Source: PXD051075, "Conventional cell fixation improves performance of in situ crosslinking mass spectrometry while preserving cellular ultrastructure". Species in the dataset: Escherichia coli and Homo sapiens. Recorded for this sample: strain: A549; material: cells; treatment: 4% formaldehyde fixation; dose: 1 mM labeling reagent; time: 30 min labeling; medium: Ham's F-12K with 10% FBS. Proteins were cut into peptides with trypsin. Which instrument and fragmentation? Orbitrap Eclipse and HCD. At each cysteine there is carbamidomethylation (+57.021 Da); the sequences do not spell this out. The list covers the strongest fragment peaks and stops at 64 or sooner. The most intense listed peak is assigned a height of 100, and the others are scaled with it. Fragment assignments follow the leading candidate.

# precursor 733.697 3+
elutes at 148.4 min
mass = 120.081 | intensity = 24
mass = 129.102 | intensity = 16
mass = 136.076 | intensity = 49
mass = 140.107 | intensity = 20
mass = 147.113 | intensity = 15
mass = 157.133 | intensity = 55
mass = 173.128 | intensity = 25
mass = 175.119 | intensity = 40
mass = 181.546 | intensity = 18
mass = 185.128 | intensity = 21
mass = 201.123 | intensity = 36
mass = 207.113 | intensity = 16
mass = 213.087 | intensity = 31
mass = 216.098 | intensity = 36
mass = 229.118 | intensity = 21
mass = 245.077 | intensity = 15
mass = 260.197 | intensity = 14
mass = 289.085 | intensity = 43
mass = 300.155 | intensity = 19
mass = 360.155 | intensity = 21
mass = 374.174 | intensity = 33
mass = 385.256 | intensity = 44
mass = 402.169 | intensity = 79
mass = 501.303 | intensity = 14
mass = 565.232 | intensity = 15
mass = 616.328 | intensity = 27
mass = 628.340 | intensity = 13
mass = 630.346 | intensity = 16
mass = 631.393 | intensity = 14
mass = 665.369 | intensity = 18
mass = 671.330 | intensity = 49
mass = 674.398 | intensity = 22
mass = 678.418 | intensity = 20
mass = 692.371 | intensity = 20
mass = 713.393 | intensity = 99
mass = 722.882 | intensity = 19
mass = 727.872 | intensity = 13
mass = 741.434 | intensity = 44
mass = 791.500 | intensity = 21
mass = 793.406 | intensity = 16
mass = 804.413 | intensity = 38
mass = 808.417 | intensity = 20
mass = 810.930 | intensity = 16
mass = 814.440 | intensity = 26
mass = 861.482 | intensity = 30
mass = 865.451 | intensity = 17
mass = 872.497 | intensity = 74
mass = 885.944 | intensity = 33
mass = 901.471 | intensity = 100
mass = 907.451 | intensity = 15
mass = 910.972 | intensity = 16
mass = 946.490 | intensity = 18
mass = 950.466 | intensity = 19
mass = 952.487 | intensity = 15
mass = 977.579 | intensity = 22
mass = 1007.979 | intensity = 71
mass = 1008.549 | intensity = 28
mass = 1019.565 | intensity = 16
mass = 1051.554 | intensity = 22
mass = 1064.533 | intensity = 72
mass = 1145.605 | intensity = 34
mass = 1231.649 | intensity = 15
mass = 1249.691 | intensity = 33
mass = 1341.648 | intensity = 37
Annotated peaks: y15²⁺ 1007.98; a2 157.13; imm Y 136.08; y3 385.26; y1 175.12; y12²⁺ 804.41; y9 1145.61; y13²⁺ 885.94; y7 861.48; y8 1008.55; imm F 120.08; b2 185.13; b3 300.16; y14²⁺ 950.47; y11²⁺ 722.88; y10²⁺ 665.37; y5 631.39
Possible peptides:
1. ALDEYYDK(prop)HFTEFVPLR (confidence 90%)
Mods: propionylation on K8; Molecular formula: C104H147N23O30; Monoisotopic mass: 2198.0684 Da; Share of listed intensity explained: 29%; Cleavages seen: 12 of 16; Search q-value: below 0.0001; Protein: V-type proton ATPase catalytic subunit A (ATP6V1A, P38606); Protein's organism: Homo sapiens; Residues whose order the peaks leave open: A1-L2, T11-E12, F13-V14, P15-L16